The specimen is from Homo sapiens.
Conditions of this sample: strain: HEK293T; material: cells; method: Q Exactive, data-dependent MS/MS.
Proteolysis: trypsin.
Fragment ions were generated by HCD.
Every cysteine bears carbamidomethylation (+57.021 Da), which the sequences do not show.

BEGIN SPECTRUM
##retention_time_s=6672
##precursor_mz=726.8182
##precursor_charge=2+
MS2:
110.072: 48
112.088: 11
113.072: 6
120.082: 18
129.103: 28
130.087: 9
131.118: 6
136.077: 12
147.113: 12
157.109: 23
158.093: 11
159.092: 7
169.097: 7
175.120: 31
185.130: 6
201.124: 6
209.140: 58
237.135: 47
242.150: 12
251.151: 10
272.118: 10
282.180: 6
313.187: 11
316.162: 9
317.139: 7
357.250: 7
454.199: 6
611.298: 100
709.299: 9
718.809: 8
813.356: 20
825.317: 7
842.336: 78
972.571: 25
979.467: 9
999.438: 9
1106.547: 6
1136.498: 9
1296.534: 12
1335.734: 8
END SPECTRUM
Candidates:
* RCHWSDMFTGR [firm]
Chemical formula: C61H89N21O17S2
Species: Homo sapiens
Precursor neutral mass: 1451.622 Da
Residues the ladder does not order: S5-D6, M7-G10
Peak labels: 110.07: imm. H, 112.09: imm. R-NH3, 120.08: imm. F, 157.11: y1-H2O, 158.09: y1-NH3, 159.09: imm. W, 175.12: y1, 316.16: y3-NH3, 317.14: b2, 454.20: b3, 611.30: y5, 709.30: b5-H2O, 813.36: y7, 825.32: b6-NH3, 842.34: b6, 999.44: y8, 1136.50: y9, 1296.53: y10